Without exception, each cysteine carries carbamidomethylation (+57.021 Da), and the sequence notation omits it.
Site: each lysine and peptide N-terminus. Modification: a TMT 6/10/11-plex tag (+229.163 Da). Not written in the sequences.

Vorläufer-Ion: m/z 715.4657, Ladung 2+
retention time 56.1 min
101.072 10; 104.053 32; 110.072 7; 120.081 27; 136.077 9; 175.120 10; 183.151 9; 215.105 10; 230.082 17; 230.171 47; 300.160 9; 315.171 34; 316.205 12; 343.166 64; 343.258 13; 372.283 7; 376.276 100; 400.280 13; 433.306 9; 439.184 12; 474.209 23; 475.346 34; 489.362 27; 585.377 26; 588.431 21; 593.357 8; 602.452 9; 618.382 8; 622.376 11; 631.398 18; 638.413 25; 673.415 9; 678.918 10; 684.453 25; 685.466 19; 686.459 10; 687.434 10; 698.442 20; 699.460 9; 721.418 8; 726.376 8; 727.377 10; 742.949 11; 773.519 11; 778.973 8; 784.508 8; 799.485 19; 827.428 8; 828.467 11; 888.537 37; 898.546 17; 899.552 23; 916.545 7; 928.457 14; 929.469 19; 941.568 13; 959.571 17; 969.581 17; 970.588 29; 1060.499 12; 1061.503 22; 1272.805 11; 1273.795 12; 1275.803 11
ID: GIWELLLK (0.95)
Modified residues: only the fixed ones; Molecular formula: C64[13C]8H118N12[15N]2O15; Monoisotopic mass: 1428.9110 Da; Precursor error: +4.1 ppm; Explained intensity: 20%; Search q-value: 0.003; Order not shown by the fragments: G1-I2, W3-L5
Fragment ions: [(230.171, "tag ion"), (372.283, "a2"), (376.276, "y1"), (400.280, "b2"), (489.362, "y2"), (602.452, "y3"), (828.467, "b5"), (941.568, "b6")]
Another precursor seems to contribute: IIEVVDAIMTTAQSHQR [z=3] - y1 175.120, b4 684.453, b6 898.546, y8 928.457, b7 969.581

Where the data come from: Sampled organism(s): Rattus norvegicus. Sample conditions: material: adenohypophysis; multiplexed conditions: negative control and GnRH (gonadorelin) treated. The proteins were cleaved with trypsin. Fragmentation was carried out by HCD, with Q Exactive HF as the instrument.